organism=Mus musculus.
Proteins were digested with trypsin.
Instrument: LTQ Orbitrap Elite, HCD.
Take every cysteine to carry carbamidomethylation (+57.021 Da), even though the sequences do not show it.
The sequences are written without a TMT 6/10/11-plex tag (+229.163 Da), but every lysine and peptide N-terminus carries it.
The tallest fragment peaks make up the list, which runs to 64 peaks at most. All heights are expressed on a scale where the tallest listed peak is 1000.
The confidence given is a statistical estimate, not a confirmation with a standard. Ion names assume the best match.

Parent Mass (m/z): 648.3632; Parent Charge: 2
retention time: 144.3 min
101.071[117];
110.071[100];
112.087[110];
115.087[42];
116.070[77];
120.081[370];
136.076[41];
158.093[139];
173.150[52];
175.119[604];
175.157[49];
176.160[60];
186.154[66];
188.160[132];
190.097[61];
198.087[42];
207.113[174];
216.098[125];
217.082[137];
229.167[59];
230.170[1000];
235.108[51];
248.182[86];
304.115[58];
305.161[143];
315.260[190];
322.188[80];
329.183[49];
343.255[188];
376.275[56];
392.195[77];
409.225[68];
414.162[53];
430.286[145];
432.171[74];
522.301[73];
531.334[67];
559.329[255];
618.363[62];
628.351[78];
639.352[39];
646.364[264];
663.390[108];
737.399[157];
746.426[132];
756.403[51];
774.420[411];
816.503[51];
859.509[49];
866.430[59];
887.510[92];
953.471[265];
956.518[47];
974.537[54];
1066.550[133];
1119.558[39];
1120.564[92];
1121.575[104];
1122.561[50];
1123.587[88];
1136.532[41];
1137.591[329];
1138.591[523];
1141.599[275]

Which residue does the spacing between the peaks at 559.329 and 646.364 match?
The residue mass of serine (S) is 87.032, which matches the gap of 87.035.

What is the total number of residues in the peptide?
It contains 9 residues.

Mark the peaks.
imm(Q): 101.071
imm(R-NH3): 112.087
imm(F): 120.081
y_1-NH3: 158.093
y_1: 175.119
int SQ-H2O: 198.087
int SF-CO: 207.113
int SQ: 216.098
int SE: 217.082
whole tag: 230.170
int SF: 235.108
int SES: 304.115
y_2-NH3: 305.161
a_1: 315.260
y_2: 322.188
int SQL: 329.183
b_1: 343.255
y_3-NH3: 392.195
y_3: 409.225
b_2: 430.286
int SESQ: 432.171
y_4: 522.301
a_3: 531.334
b_3: 559.329
a_4: 618.363
b_4-H2O: 628.351
prec-H2O^2: 639.352
b_4: 646.364
y_6: 737.399
a_5: 746.426
b_5-H2O: 756.403
b_5: 774.420
a_6: 859.509
y_7: 866.430
b_6: 887.510
y_8: 953.471
b_7-H2O: 956.518
b_7: 974.537

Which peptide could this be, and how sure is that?
LSESQLSFR (very high, 99%)

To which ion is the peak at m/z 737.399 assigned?
You are looking at y_6 at m/z 737.399, which corresponds to the last 6 residues (SQLSFR), charge 1+.

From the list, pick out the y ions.
y1, y2, y3, y4, y6, y7 and y8.